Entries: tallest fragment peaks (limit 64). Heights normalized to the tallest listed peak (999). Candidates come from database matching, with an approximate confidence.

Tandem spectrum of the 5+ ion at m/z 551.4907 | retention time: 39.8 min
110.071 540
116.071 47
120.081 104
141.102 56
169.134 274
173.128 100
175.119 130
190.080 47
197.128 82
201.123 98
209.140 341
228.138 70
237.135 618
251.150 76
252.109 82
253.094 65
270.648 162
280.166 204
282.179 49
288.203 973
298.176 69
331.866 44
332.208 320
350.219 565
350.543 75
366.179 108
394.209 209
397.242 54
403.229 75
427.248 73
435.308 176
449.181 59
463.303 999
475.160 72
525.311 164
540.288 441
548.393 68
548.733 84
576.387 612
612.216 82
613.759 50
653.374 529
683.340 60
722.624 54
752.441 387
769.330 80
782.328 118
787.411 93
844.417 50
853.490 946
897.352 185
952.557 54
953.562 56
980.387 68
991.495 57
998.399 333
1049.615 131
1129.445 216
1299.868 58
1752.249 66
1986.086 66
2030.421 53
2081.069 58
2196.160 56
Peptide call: HVIIIMTDGLHNMGGDPVTVIHDIR (prob. 99%)
Matched intensity: 78%
Cleavages seen: 13 of 24
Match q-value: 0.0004
Measured neutral mass: 2752.417 Da
Residues whose order the peaks leave open: H1-V2, M6-D16
Explained peaks:
110.071 540 imm H
116.071 47 ?
120.081 104 ?
141.102 56 ?
169.134 274 int(PV-CO)
173.128 100 int(VT-CO)
175.119 130 y1+
190.080 47 ?
197.128 82 int(PV)
201.123 98 int(VT)
209.140 341 a2+
228.138 70 ?
237.135 618 b2+
251.150 76 int(LH)
252.109 82 int(HN)
253.094 65 int(HD)
270.648 162 y4++
280.166 204 int(PVT-H2O)
282.179 49 ?
288.203 973 y2+
298.176 69 int(PVT)
331.866 44 ?
332.208 320 b3-H2O+
350.219 565 b3+
350.543 75 y9+++
366.179 108 int(IHD)
394.209 209 ?
397.242 54 int(PVTV)
403.229 75 y3+
427.248 73 y7++
435.308 176 a4+
449.181 59 ?
463.303 999 b4+
475.160 72 ?
525.311 164 y9++
540.288 441 y4+
548.393 68 a5+
548.733 84 ?
576.387 612 b5+
612.216 82 ?
613.759 50 ?
653.374 529 y5+
683.340 60 ?
722.624 54 ?
752.441 387 y6+
769.330 80 ?
782.328 118 ?
787.411 93 ?
844.417 50 ?
853.490 946 y7+
897.352 185 ?
952.557 54 y8+
953.562 56 y8+ 13C
980.387 68 ?
991.495 57 ?
998.399 333 ?
1049.615 131 y9+
1129.445 216 ?
1299.868 58 ?
1752.249 66 ?
1986.086 66 ?
2030.421 53 ?
2081.069 58 ?
2196.160 56 ?

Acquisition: Proteins were digested with trypsin. The data come from Q Exactive.